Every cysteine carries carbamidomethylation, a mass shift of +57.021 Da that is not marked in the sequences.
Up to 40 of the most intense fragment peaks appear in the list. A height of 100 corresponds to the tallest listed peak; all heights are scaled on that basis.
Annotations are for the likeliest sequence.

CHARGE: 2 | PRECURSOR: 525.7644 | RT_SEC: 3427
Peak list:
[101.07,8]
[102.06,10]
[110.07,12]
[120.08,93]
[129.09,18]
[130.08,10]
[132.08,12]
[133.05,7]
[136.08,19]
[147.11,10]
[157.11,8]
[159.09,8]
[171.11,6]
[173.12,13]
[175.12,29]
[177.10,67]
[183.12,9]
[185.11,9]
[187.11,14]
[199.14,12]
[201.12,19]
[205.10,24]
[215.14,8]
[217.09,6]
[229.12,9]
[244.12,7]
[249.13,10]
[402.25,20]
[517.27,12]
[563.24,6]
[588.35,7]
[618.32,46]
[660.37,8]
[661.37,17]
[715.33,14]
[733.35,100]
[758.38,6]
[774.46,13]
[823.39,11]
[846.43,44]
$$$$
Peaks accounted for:
175.12: y1 +R
402.25: y3 +QV
517.27: y4 +D
618.32: y5 +T
733.35: y6 +D
846.43: y7 +I
205.10: b2 +GF
157.11: y1-H2O
715.33: y6-H2O
177.10: a2
229.12: ID internal
101.07: imm Q
120.08: imm F
Putative IDs:
* GFIDTDQVR (prob. 0.99)
Chemical formula: C45H71N13O16; Bonds covered: 6 of 8; Protein match: BPI fold-containing family B member 2 (BPIFB2, Q8N4F0); Species: Homo sapiens; Peptide ends: one end was not made by the enzyme; Order not fixed by the main ion series: G1-F2, Q7-V8

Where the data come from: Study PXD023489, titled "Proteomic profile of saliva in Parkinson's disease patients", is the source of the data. This sample is of Homo sapiens origin. The study asks whether the salivary proteome differs between Parkinson's disease patients and age- and sex-matched healthy controls, as a potential source of biomarkers. Saliva from 24 patients and 15 controls was analysed by label-free LC-MS/MS, and upstream regulators were predicted. Experimental condition: material: saliva. Digestion of the proteins employed trypsin. The measurements were made on Q Exactive.